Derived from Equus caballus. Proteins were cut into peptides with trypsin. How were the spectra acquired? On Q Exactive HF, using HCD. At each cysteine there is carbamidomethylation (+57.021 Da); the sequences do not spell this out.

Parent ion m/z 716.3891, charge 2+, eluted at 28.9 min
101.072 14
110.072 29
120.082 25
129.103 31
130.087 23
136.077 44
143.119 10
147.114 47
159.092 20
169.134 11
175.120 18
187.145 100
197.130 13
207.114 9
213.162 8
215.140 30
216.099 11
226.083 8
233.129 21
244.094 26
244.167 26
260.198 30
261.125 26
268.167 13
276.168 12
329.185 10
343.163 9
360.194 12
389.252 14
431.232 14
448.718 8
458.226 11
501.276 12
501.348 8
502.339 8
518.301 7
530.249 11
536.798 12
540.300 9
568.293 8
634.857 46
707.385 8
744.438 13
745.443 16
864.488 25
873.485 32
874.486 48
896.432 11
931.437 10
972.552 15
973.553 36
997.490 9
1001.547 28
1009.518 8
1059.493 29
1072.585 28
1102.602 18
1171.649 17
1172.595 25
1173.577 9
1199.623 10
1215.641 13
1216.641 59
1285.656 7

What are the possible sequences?
  YPVAHFTDQILK, 99%

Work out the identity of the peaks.
- y1, 147.114
- y11++, 634.857
- Y immonium, 136.077
- y1-H2O, 129.103
- y2, 260.198
- H immonium, 110.072
- b9, 1059.493
- y9, 1072.585
- y8, 1001.547
- int(DQ), 244.094
- b2, 261.125
- y7, 864.488
- F immonium, 120.082
- y1-NH3, 130.087
- a2, 233.129
- y10, 1171.649
- Q immonium, 101.072
- b4, 431.232
- int(PV), 197.130
- int(PVA), 268.167
- b3, 360.194
- y9++, 536.798
- y8++, 501.276
- int(DQ-CO), 216.099
- b9++, 530.249
- int(PV-CO), 169.134
- int(TDQI), 458.226
- b8, 931.437
- a5, 540.300
- b5, 568.293
- y4, 501.348
- p-H2O++, 707.385
- b11, 1285.656

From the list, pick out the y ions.
y1, y2, y4, y7, y8, y9, y10 and y11.

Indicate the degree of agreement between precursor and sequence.
The theoretical value, m/z 716.3852, yields a relative error of +5.5 ppm.